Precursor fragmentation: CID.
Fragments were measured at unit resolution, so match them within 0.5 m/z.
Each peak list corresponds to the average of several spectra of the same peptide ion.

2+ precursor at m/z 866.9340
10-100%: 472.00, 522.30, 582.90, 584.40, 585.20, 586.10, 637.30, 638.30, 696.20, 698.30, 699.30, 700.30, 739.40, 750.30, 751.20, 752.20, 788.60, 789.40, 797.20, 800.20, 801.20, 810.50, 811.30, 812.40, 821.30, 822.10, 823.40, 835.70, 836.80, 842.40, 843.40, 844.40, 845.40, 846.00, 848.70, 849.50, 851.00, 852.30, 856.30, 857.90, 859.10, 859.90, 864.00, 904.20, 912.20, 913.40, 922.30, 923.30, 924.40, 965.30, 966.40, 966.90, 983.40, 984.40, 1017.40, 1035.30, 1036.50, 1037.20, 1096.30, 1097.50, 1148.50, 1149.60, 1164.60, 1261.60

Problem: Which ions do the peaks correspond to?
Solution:
m/z 922.30: y8
m/z 811.30: b7
m/z 750.30: y6
m/z 821.30: y7
m/z 698.30: b6
m/z 1035.30: y9
m/z 923.30: y8 isotope
m/z 812.40: b7 isotope
m/z 637.30: y5
m/z 1148.50: y10
m/z 585.20: b5
m/z 983.40: b9
m/z 699.30: b6 isotope
m/z 751.20: y6 isotope
m/z 1036.50: y9 isotope
m/z 1149.60: y10 isotope
m/z 1261.60: y11
m/z 857.90: precursor-H2O 2+
m/z 984.40: b9 isotope
m/z 638.30: y5 isotope
m/z 472.00: b4
m/z 586.10: b5 isotope
m/z 1017.40: y9-H2O

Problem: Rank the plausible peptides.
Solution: DPQMLLITAIDDTMR (99%)

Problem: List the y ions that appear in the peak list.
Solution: y5, y6, y7, y8, y9, y10 and y11.

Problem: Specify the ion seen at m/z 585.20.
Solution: Identity of m/z 585.20: b5 - the first 5 residues (DPQML), charge 1+.

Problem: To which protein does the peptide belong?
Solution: Uncharacterized protein YmgD (ymgD, P0AB46), residues 90 to 104.

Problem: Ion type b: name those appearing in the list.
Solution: b4, b5, b6, b7 and b9.